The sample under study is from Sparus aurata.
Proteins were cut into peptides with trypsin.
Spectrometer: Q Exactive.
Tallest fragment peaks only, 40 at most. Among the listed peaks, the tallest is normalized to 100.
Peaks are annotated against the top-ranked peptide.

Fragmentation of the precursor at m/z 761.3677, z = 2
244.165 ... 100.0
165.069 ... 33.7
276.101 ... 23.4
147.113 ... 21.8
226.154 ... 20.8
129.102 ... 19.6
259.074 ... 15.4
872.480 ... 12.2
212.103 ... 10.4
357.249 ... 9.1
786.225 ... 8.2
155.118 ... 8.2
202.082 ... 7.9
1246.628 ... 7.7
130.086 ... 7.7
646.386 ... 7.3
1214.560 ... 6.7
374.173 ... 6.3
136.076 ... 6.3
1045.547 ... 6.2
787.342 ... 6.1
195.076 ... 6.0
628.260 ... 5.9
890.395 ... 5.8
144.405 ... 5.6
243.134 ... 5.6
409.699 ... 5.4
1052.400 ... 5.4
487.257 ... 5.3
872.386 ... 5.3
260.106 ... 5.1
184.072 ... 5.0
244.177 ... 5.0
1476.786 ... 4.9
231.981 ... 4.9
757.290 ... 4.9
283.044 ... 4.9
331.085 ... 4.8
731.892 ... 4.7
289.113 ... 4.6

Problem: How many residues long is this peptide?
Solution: Its length is 13 residues.

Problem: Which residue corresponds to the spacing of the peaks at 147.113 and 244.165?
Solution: A residue mass of 97.053, that of proline (P), matches the observed gap of 97.052.

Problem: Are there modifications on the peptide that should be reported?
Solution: Yes, modified as follows: oxidation on M1.

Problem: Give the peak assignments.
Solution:
* 147.113 = y1 +K
* 244.165 = y2 +P
* 357.249 = y3 +I
* 1246.628 = y11
* 276.101 = b2 +M(ox)Q
* 1052.400 = b9
* 129.102 = y1-H2O
* 130.086 = y1-NH3
* 226.154 = y2-H2O
* 212.103 = b2-CH4SO
* 259.074 = b2-NH3
* 184.072 = int(SN-H2O)
* 202.082 = int(SN)
* 243.134 = int(LE)
* 289.113 = int(SNS)
* 374.173 = int(LEM)
* 487.257 = int(LEML)

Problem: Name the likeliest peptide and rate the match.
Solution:
1) M(ox)QSNSDLEMLIPK (0.99)

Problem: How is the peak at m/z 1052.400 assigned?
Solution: m/z 1052.400 represents b9, namely the first 9 residues (MQSNSDLEM), charge 1+.